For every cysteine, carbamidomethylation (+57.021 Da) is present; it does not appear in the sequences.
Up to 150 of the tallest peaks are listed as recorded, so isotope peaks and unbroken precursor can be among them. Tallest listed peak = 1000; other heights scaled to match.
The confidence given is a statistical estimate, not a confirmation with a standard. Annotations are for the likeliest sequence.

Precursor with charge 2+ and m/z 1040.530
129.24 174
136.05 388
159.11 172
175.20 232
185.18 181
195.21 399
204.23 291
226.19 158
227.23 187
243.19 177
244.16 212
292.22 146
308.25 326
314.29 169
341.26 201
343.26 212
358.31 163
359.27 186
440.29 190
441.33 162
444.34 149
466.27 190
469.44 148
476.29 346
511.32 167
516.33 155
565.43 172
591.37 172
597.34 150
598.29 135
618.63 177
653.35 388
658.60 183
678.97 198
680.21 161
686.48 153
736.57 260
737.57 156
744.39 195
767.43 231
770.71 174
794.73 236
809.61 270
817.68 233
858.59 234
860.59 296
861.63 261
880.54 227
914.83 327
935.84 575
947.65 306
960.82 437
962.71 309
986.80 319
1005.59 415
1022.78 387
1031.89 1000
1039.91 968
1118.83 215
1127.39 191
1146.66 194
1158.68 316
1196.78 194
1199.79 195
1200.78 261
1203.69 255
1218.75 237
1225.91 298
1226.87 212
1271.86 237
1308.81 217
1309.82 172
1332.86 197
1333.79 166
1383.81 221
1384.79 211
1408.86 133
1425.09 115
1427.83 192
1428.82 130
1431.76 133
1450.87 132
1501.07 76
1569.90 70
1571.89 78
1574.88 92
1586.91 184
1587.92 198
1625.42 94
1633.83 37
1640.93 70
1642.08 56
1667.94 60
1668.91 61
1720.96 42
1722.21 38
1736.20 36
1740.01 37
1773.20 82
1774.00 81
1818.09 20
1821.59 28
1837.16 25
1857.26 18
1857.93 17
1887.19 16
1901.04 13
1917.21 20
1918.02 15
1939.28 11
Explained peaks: 469.44 is y4; 653.35 is y6; 767.43 is y7; 880.54 is y8; 1158.68 is y10; 1271.86 is y11; 1586.91 is y14; 1773.20 is y16; 195.21 is b2; 308.25 is b3; 809.61 is b8; 1200.78 is b11; 1427.83 is b13; 129.24 is y1-H2O; 314.29 is y3-H2O; 1569.90 is y14-NH3; 1667.94 is y15-H2O; 476.29 is b5-H2O; 1917.21 is b18-NH3; 466.27 is a5; 1720.96 is a16; 1031.89 is prec-H2O^2+; 136.05 is imm. Y; 1428.82 is b13 isotope; 1587.92 is y14 isotope; 1918.02 is b18-NH3 isotope
What it could be:
#1 GHLSVSDLLDYINPSHNAK, probable
Molecular formula: C91H142N26O30
Calculated monoisotopic mass: 2079.0385 Da
Cleavages seen: 9 of 18
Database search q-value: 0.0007
Measured neutral mass: 2079.045 Da

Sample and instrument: The sample was obtained from Arabidopsis thaliana. Sample details: material: seedlings; time: 10 days old. Digestion was done with trypsin. MS used: Orbitrap Fusion. Fragment masses are of low resolution, good to about 0.5 m/z.